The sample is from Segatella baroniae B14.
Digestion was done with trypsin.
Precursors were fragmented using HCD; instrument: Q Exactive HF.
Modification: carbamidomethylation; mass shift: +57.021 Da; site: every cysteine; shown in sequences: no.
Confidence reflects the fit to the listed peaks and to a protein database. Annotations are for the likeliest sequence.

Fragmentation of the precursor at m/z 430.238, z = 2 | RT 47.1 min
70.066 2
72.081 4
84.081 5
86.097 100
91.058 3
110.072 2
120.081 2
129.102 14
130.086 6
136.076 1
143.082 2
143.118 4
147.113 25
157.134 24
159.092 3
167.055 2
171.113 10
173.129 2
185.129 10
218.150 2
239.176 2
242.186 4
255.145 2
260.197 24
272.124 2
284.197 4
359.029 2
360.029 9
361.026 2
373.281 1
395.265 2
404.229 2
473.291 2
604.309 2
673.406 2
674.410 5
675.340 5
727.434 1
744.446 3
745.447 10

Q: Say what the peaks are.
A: 84.081 -> K-NH3 immonium; 86.097 -> L/I immonium; 129.102 -> y1-H2O; 130.086 -> y1-NH3; 143.082 -> int(AA); 147.113 -> y1; 157.134 -> a2; 159.092 -> W immonium; 185.129 -> b2; 218.150 -> y2; 272.124 -> int(AAE); 404.229 -> y3; 604.309 -> y5; 675.340 -> y6

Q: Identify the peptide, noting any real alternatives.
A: ALAAEWAK (confident, 99%)